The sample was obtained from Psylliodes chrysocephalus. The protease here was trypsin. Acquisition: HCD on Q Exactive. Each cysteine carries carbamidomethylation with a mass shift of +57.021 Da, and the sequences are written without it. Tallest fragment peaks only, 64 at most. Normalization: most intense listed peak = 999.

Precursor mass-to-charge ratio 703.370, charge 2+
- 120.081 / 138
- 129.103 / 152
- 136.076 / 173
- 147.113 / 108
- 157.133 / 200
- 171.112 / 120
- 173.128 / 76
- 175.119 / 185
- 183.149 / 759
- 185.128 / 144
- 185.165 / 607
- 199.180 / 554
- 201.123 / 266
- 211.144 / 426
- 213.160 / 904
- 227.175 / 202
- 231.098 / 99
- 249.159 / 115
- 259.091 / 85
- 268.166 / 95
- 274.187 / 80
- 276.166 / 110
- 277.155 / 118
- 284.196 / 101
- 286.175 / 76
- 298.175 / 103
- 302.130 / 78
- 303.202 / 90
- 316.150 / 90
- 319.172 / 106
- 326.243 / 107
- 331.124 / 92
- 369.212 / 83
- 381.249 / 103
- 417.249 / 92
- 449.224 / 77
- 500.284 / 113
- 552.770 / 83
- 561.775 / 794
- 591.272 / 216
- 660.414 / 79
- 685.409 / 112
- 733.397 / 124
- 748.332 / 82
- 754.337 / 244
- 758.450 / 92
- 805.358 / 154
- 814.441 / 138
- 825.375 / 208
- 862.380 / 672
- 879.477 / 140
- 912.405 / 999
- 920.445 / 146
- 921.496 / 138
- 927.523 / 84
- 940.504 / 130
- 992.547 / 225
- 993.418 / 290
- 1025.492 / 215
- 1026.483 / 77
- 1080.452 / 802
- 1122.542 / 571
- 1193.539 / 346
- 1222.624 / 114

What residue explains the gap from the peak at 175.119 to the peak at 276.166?
Difference 101.047, in line with threonine (T) (residue mass 101.048).

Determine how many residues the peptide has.
Residues: 13.

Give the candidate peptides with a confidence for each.
LGLPISAYGEETR
Assignment confidence: 99%

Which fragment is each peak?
{"y1": 175.119, "y2": 276.166, "y5": 591.272, "y6": 754.337, "y7": 825.375, "y8": 912.405, "y9": 1025.492, "y10": 1122.542, "y10++": 561.775, "b2": 171.112, "b3": 284.196, "b4": 381.249, "y10-H2O++": 552.770, "int. GLP": 268.166, "int. PIS": 298.175, "int. PISA": 369.212, "immonium Y": 136.076}
Likely co-fragmented peptide: VLISMGGWNEGSR (2+), giving b2 213.160, y3 319.172, b3 326.243, y6 748.332, y7 805.358, y8 862.380, y9 993.418, y10 1080.452, y11 1193.539